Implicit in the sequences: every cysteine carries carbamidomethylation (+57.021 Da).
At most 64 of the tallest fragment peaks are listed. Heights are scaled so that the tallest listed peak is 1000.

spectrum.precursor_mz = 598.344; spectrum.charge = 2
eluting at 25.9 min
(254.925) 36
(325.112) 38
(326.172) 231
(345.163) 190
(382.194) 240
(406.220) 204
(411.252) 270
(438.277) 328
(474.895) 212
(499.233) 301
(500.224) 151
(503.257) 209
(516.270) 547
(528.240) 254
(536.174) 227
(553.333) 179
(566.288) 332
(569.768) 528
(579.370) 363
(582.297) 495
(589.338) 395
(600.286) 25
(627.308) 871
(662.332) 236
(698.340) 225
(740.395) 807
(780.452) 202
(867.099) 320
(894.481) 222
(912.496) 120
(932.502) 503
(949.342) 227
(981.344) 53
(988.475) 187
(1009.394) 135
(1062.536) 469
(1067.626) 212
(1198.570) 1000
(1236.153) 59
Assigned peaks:
| m/z | ion |
|---|---|
| 627.308 | y5 |
| 740.395 | y6 |
| 516.270 | b9-H2O 2+ |
| 589.338 | p-H2O 2+ |
| 438.277 | b4-H2O |
| 528.240 | y4 |
| 326.172 | b3-NH3 |
| 894.481 | b8-H2O |
| 1067.626 | y9 |
| 780.452 | b7-NH3 |
| 912.496 | b8 |
Likeliest peptide: QTILIVEDHK, 90%
Formula: C53H90N14O17
Calculated monoisotopic mass: 1194.6608 Da
Matched intensity: 36%
Cleavages seen: 5 of 9
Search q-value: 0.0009
Observed mass: 1194.673 Da
Stretches of unproven order: T2-L4, E7-D8, H9-K10

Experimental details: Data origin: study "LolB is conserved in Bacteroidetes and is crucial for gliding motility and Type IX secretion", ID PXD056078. The sample derives from Flavobacterium johnsoniae. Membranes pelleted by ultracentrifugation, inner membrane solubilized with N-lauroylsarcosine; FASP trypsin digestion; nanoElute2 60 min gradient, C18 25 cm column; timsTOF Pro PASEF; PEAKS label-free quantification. Proteins were proteolysed with trypsin. Instrument | timsTOF Pro.